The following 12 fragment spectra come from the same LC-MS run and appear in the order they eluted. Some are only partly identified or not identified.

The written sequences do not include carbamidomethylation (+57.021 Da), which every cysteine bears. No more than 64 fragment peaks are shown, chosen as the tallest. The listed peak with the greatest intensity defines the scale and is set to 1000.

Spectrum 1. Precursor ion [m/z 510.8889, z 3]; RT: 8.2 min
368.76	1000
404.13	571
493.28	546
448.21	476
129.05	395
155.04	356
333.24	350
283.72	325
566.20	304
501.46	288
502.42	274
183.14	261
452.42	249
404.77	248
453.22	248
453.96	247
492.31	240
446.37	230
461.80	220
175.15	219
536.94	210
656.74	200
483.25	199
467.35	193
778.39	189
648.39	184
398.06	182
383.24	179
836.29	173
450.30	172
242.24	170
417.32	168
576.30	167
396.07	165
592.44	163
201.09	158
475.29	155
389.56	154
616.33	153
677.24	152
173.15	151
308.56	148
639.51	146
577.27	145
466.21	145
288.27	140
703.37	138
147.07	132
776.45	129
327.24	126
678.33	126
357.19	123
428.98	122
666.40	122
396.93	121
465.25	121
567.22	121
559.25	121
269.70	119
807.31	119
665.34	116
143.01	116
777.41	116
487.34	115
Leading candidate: EAEEHQETQ(+0.98)CLR
Match confidence: 80%
Other candidates: EAEEHQ(+0.98)ETQCLR, probability 10%
Protein: Retinoic acid receptor responder protein 2 (RARRES2, Q99969)
Observed mass: 1529.645 Da
Peak assignments (best match): a2 at 173.15 | y1 at 175.15 | b2-H2O at 183.14 | b2 at 201.09 | y2 at 288.27 | y6 2+ at 404.13 | y3 at 448.21 | y8 2+ at 536.94 | y4-H2O at 559.25 | y6 at 807.31

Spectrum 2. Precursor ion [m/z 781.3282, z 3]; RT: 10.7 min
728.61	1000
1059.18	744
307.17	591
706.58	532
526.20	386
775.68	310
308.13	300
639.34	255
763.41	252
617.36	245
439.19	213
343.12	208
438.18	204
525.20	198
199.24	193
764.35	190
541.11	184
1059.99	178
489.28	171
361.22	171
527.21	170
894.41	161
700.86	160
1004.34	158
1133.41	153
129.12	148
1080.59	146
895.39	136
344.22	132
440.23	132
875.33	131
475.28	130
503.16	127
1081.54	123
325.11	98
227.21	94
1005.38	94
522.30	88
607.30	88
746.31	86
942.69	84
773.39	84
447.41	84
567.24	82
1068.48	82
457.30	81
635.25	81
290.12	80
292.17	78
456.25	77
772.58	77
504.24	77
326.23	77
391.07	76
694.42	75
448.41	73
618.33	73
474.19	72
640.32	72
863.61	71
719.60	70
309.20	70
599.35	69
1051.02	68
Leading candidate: SQ(+0.98)REDEEEEEGENYQKGER
Match confidence: 85%
Other candidates: none
Elemental formula: C92H140N28O44
Theoretical neutral mass: 2340.9578 Da
Precursor mass error: +2.1 ppm
Matched intensity: 28%
Protein: Secretogranin-1 (CHGB, P05060)
Observed mass: 2340.963 Da
Peak assignments: y3-H2O at 343.12 | y3 at 361.22 | b7 2+ at 438.18 | a4 at 474.19 | y4 at 489.28 | y9 2+ at 541.11 | b9 2+ at 567.24 | y5-H2O at 599.35 | y5 at 617.36 | y5 iso1 at 618.33 | b6 at 746.31 | y6-NH3 at 763.41 | p-H2O 3+ at 775.68 | b7 at 875.33 | y7 at 894.41 | b8 at 1004.34 | b8 iso1 at 1005.38 | y9 at 1080.59 | y9 iso1 at 1081.54 | b9 at 1133.41

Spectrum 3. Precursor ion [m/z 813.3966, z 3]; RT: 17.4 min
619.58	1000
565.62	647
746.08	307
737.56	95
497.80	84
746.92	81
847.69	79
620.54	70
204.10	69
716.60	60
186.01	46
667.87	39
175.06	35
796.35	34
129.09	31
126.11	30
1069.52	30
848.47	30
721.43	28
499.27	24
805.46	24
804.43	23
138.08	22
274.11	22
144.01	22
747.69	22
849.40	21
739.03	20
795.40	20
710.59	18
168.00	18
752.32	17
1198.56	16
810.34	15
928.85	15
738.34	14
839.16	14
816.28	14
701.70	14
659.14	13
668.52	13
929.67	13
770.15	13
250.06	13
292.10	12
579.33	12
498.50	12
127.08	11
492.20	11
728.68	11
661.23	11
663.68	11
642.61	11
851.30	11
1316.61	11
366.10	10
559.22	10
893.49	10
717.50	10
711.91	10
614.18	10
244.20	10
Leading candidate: CLVVCDSSPSADGAVTSSLGISVR at M+1
Match confidence: 40%
Other candidates: GFELHFSSFELIKCEDPGTPK, probability 5%
Observed mass: 2437.168 Da (M+1 peak)
Peak assignments (best match): y1 at 175.06

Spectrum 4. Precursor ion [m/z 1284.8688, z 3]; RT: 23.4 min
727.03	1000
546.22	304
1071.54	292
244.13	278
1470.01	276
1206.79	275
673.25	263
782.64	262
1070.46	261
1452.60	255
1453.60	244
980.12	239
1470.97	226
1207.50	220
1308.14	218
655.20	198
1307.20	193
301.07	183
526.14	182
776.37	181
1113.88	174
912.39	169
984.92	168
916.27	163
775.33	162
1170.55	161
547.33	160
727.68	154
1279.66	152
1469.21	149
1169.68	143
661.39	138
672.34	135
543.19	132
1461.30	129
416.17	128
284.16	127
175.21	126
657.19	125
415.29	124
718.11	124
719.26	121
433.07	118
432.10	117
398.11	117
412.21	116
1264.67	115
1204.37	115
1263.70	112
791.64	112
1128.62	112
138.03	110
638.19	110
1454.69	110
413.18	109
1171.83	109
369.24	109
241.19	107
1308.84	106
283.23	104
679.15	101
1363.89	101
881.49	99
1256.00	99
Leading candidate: DQGNQEQ(+0.98)DPNISNGEEEEEKEPGEVGTHNDNQER
Match confidence: 50%
Other candidates: DQGN(+0.98)QEQDPNISNGEEEEEKEPGEVGTHNDNQER, probability 20%; DQGNQEQDPNISN(+0.98)GEEEEEKEPGEVGTHNDNQER, probability 10%; DQGNQ(+0.98)EQDPNISNGEEEEEKEPGEVGTHNDNQER, probability 5%
Protein: SPARC-like protein 1 (SPARCL1, Q14515)
Observed mass: 3851.585 Da
Peak assignments (best match): y1 at 175.21 | b2 at 244.13 | b3 at 301.07 | b4-NH3 at 398.11 | y3 at 432.10 | b5-NH3 at 526.14 | b5 at 543.19 | y4 at 546.22 | b6-NH3 at 655.20 | y5 at 661.39 | b6 at 672.34 | y13 2+ at 727.03 | y6 at 775.33 | y7 at 912.39 | b8 at 916.27 | y17 2+ at 984.92 | y9 at 1070.46 | y21 2+ at 1206.79 | y22 2+ at 1263.70 | y23 2+ at 1307.20 | y24 2+ at 1363.89 | y13 at 1452.60 | y13 iso1 at 1453.60 | y26 2+ at 1469.21

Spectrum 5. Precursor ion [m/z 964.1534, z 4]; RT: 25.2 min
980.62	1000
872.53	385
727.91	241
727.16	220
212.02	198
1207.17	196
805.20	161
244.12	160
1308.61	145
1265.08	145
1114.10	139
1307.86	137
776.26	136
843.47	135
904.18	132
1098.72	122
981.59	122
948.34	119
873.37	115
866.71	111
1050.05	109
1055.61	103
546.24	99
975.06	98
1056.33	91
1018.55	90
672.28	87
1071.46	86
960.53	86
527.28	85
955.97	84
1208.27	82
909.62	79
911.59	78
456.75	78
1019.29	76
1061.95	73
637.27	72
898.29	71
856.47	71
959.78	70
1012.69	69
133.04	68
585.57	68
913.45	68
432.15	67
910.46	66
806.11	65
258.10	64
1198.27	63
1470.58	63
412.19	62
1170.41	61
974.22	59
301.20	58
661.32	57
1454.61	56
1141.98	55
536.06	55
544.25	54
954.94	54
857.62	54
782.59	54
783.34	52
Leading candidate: DQGNQEQDPNISNGEEEEEKEPGEVGTHN(+0.98)DNQER at M+1
Match confidence: 35%
Other candidates: DQGNQEQDPNISN(+0.98)GEEEEEKEPGEVGTHN(+0.98)DNQER, probability 30%; DQGNQ(+0.98)EQDPNISNGEEEEEKEPGEVGTHN(+0.98)DNQER, probability 10%; DQGN(+0.98)QEQDPNISNGEEEEEKEPGEVGTHN(+0.98)DNQER, probability 5%
Observed mass: 3852.584 Da (M+1 peak)
Peak assignments (best match): b2 at 244.12 | b3 at 301.20 | y3 at 432.15 | y4 at 546.24 | y5 at 661.32 | b6 at 672.28 | y13 2+ at 727.16 | y6 at 776.26 | b7-NH3 at 783.34 | y21 3+ at 805.20 | y23 3+ at 872.53 | b8-NH3 at 898.29 | y7 at 913.45 | y27 3+ at 1018.55 | y9 at 1071.46 | y19 2+ at 1114.10 | y10 at 1170.41 | y21 2+ at 1207.17 | y23 2+ at 1307.86 | b12-H2O at 1308.61 | b27 2+ at 1470.58

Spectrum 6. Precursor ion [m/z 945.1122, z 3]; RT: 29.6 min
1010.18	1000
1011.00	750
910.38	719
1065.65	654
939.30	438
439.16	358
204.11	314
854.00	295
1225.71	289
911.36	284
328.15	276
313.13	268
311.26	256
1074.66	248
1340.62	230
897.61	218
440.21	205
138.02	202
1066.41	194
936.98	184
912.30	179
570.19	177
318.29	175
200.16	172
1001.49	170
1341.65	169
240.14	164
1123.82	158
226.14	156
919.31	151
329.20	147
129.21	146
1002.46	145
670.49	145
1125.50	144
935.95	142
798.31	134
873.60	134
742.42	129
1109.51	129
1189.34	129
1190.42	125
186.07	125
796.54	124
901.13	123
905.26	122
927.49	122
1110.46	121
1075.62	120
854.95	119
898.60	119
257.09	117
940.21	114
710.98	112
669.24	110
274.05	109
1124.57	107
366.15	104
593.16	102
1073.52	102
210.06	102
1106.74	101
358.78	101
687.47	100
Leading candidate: Q(+0.98)AQQMVQPQSPVAVSQSKPGCYDNGK
Match confidence: 30%
Other candidates: QAQ(+0.98)QMVQPQSPVAVSQSKPGCYDNGK, probability 30%; QAQQ(+0.98)MVQPQSPVAVSQSKPGCYDNGK, probability 25%; QAQQMVQ(+0.98)PQSPVAVSQSKPGCYDNGK, probability 5%
Protein: Fibronectin (FN1, P02751)
Observed mass: 2832.315 Da
Peak assignments (best match): y2 at 204.11 | y3 at 318.29 | b4-H2O at 439.16 | b6-H2O at 669.24 | b6 at 687.47 | y15-H2O 2+ at 796.54 | b7-NH3 at 798.31 | y16 2+ at 854.00 | y17 2+ at 897.61 | y8 at 910.38 | y8 iso1 at 911.36 | p-H2O 3+ at 939.30 | y19 2+ at 1010.18 | b10-H2O at 1109.51 | y21 2+ at 1123.82 | y10 at 1125.50 | y22 2+ at 1189.34 | y12 at 1340.62 | y12 iso1 at 1341.65

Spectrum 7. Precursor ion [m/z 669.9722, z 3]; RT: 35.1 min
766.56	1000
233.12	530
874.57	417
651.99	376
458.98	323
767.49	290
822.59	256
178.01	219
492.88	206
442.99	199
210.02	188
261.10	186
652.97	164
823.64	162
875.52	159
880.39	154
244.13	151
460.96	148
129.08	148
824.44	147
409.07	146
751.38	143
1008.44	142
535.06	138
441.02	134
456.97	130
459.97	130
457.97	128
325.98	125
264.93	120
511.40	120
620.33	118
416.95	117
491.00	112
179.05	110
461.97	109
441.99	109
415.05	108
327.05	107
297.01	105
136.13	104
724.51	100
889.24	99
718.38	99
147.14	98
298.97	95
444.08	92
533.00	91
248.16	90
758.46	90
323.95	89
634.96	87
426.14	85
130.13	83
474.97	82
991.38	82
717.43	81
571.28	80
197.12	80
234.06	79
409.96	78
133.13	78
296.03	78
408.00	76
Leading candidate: unassigned
Observed mass: 2006.895 Da

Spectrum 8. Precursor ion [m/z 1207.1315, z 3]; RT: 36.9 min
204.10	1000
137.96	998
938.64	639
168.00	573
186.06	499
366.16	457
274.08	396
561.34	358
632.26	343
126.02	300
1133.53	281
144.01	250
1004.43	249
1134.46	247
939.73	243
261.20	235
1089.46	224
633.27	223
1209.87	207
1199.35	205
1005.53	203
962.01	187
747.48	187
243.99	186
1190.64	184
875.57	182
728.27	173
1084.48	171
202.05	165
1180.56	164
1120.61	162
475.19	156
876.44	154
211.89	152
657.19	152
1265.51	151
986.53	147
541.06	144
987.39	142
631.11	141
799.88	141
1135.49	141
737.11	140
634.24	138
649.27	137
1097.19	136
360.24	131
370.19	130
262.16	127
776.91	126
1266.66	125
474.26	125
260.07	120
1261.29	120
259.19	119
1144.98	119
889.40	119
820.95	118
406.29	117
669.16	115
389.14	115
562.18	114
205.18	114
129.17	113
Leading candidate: M(+15.99)QEDEFDQGNQEQEDNSNAEMEEEN(+0.98)ASNVNK
Match confidence: 30%
Other candidates: MQEDEFDQGNQEQEDNSNAEM(+15.99)EEEN(+0.98)ASNVNK, probability 30%; MQEDEFDQGNQ(+0.98)EQEDNSNAEM(+15.99)EEENASNVNK, probability 5%; MQEDEFDQ(+0.98)GNQEQEDNSNAEM(+15.99)EEENASNVNK, probability 5%
Observed mass: 3618.373 Da
Peak assignments (best match): y1-H2O at 129.17 | b2-NH3 at 259.19 | y2 at 261.20 | y3 at 360.24 | y4 at 474.26 | y5 at 561.34 | y5 iso1 at 562.18 | y6 at 632.26 | b5 at 649.27 | y7 at 747.48 | y11 at 1265.51 | y11 iso1 at 1266.66

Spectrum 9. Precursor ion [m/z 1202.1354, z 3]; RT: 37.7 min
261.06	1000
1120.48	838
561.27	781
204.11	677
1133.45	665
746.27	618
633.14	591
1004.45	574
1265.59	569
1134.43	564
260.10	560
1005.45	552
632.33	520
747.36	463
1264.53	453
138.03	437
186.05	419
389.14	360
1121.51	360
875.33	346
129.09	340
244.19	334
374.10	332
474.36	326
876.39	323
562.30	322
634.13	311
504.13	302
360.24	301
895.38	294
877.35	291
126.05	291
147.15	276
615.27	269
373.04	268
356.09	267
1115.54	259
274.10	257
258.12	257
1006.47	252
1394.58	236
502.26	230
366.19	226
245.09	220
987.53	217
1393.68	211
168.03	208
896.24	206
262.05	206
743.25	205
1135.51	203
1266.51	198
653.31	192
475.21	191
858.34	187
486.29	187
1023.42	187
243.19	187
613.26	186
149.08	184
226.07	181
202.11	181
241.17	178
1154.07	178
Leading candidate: MQEDEFDQGNQEQEDN(+0.98)SNAEMEEENASNVNK at M+1
Match confidence: 70%
Other candidates: MQEDEFDQGNQEQ(+0.98)EDNSNAEMEEENASNVNK at M+1, probability 15%
Protein: SPARC-like protein 1 (SPARCL1, Q14515)
Observed mass: 3603.384 Da (M+1 peak)
Peak assignments (best match): y1-H2O at 129.09 | y1 at 147.15 | y2-H2O or b2-NH3 at 243.19 | b2 at 260.10 | y2 at 261.06 | y3 at 360.24 | b3 at 389.14 | y4 at 474.36 | b4 at 504.13 | y5 at 561.27 | y5 iso1 at 562.30 | y6-NH3 or b5-H2O at 615.27 | y6 at 632.33 | b5 at 633.14 | b5 iso1 at 634.13 | y7 at 746.27 | y8-NH3 at 858.34 | y8 at 875.33 | b7 at 895.38 | b7 iso1 at 896.24 | y9 at 1004.45 | b8 at 1023.42 | y10-H2O at 1115.54 | y10 at 1133.45 | y10 iso1 at 1134.43 | y11 at 1264.53 | y12 at 1393.68

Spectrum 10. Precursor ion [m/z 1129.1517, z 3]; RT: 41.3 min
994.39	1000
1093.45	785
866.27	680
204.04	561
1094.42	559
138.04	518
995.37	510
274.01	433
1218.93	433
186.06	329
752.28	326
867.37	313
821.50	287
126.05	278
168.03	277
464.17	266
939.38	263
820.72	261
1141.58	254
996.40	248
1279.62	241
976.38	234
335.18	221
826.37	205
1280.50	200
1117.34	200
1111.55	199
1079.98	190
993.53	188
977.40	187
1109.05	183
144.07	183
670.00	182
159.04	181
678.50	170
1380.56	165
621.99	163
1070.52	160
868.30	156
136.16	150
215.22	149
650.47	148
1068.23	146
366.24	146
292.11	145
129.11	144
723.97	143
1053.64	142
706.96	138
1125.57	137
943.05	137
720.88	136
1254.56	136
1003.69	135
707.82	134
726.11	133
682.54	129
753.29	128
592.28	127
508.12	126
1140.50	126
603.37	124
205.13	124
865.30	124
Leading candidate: LSSQCLHQNGETLYNSGDTWVQNCQQ(+0.98)CR at M+1
Match confidence: 65%
Other candidates: LSSQCLHQNGETLYN(+0.98)SGDTWVQNCQQ(+0.98)CR, probability 15%
Protein: Protein kinase C-binding protein NELL2 (NELL2, Q99435)
Observed mass: 3384.433 Da (M+1 peak)
Peak assignments (best match): immonium Y at 136.16 | immonium W at 159.04 | y2 2+ at 168.03 | y2 at 335.18 | y3 at 464.17 | y4 at 592.28 | b12 2+ at 678.50 | y5 at 752.28 | y5 iso1 at 753.29 | b7 at 826.37 | y6 at 866.27 | y6 iso1 at 867.37 | y7-H2O at 976.38 | y7 at 994.39 | y7 iso1 at 995.37 | b19 2+ at 1053.64 | y8 at 1093.45 | y8 iso1 at 1094.42 | b10 at 1125.57 | b11 at 1254.56 | y9 at 1279.62 | y9 iso1 at 1280.50 | y10 at 1380.56

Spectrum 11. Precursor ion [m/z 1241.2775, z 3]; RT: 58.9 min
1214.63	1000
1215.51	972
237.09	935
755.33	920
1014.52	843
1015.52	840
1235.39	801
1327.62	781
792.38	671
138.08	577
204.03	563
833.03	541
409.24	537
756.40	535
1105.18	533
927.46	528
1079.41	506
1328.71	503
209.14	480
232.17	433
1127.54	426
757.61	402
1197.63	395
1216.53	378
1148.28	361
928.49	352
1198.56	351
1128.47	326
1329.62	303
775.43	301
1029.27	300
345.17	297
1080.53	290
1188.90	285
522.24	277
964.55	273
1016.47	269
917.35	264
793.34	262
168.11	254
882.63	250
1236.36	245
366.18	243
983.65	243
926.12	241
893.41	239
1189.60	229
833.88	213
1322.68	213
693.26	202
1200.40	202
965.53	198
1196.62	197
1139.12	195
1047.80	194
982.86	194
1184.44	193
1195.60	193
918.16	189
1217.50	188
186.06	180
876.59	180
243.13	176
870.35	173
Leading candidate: HVGDLGNVTADKDGVADVSIEDSVISLSGDHCIIGR at M+1
Match confidence: 90%
Other candidates: none
Elemental formula: C155H254N46O58S
Theoretical neutral mass: 3719.8061 Da
Matched intensity: 62%
Protein: Superoxide dismutase [Cu-Zn] (SOD1, P00441)
Observed mass: 3720.811 Da (M+1 peak)
Peak assignments: a2 at 209.14 | y2 at 232.17 | b2 at 237.09 | y3 at 345.17 | b4 at 409.24 | b5 at 522.24 | b7 at 693.26 | y6 at 755.33 | y6 iso1 at 756.40 | b8 at 792.38 | b8 iso1 at 793.34 | b17 2+ at 833.03 | y7 at 870.35 | b18 2+ at 882.63 | b9 at 893.41 | b19 2+ at 926.12 | y8 at 927.46 | y8 iso1 at 928.49 | b10 at 964.55 | b10 iso1 at 965.53 | b20 2+ at 982.86 | y9 at 1014.52 | y19 2+ at 1029.27 | b11 at 1079.41 | b11 iso1 at 1080.53 | y10 at 1127.54 | y10 iso1 at 1128.47 | b23-H2O 2+ at 1139.12 | b23 2+ at 1148.28 | b12-H2O at 1189.60 | y35 3+ at 1195.60 | y11-H2O at 1196.62 | b24 2+ at 1197.63 | y23 2+ at 1200.40 | y11 at 1214.63 | b13 at 1322.68 | y12 at 1327.62 | y12 iso1 at 1328.71

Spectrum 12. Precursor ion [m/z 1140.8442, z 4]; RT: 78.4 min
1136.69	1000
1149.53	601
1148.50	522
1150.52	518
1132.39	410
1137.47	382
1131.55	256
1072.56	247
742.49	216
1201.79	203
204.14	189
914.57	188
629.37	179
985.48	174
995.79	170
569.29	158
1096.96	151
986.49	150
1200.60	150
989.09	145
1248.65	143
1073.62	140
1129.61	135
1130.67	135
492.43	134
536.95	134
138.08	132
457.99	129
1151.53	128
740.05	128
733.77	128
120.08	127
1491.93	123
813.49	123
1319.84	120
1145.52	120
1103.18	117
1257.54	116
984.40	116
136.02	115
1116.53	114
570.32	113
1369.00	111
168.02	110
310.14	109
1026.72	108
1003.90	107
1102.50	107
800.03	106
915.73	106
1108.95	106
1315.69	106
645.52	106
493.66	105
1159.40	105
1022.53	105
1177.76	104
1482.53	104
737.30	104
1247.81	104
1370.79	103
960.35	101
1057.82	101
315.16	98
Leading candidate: EPTESTQQLNKPEVLEVTLNRPFLFAVYDQSATALHFLGR at M+1
Match confidence: 70%
Other candidates: EPTESTQQLNKPEVLEVTLN(+0.98)RPFLFAVYDQSATALHFLGR, probability 5%
Observed mass: 4559.348 Da (M+1 peak)
Peak assignments (best match): immonium F at 120.08 | immonium Y at 136.02 | b3-H2O at 310.14 | y5 2+ at 315.16 | y8 2+ at 457.99 | y4 at 492.43 | y10 2+ at 536.95 | y5 at 629.37 | y13 2+ at 740.05 | y6 at 742.49 | y7 at 813.49 | y8 at 914.57 | y8 iso1 at 915.73 | y9 at 985.48 | y27 3+ at 1026.72 | y10 at 1072.56 | y10 iso1 at 1073.62 | y11 at 1200.60 | y12 at 1315.69 | y24 2+ at 1369.00 | b26 2+ at 1491.93

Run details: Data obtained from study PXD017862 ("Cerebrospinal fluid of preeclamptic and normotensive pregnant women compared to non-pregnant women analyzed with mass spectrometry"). Species of origin: Homo sapiens. The study asks whether pregnancy-related proteins in cerebrospinal fluid are associated with preeclampsia. CSF collected at spinal anesthesia from preeclamptic women, normotensive pregnant women and non-pregnant women was compared by label-free proteomics. Sample details: material: cerebrospinal fluid; clinical group: non-pregnant. Protease: trypsin. The peptide ions were fragmented by HCD; the mass spectrometer was Orbitrap Fusion Lumos. Fragment tolerance: 0.5 m/z.